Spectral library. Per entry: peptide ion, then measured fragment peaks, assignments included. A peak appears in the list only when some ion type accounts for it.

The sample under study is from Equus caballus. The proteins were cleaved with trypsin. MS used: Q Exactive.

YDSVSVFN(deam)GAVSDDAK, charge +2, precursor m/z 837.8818
136.076 = 100 = immonium Y
279.097 = 70 = b2
348.119 = 57 = b3-H2O
1024.459 = 50 = y10
535.236 = 45 = y5
159.113 = 44 = internal SV-CO
366.130 = 42 = b3
877.389 = 36 = y9
762.363 = 32 = y8
218.150 = 26 = y2
187.108 = 26 = internal SV
251.103 = 23 = a2
1210.561 = 22 = y12
120.081 = 22 = immonium F
256.129 = 21 = internal SVS-H2O
129.102 = 20 = y1-H2O
333.177 = 19 = y3
203.066 = 18 = internal DS
419.192 = 16 = internal VFN(deam)G
634.305 = 15 = y6
147.113 = 14 = y1
244.093 = 12 = internal N(deam)GA
274.139 = 12 = internal SVS
448.204 = 12 = y4
1123.526 = 11 = y11
447.187 = 11 = b4-H2O
705.340 = 9 = y7
1006.448 = 8 = y10-H2O
315.166 = 7 = y3-H2O
343.161 = 6 = internal N(deam)GAV
Estimated probability: 99%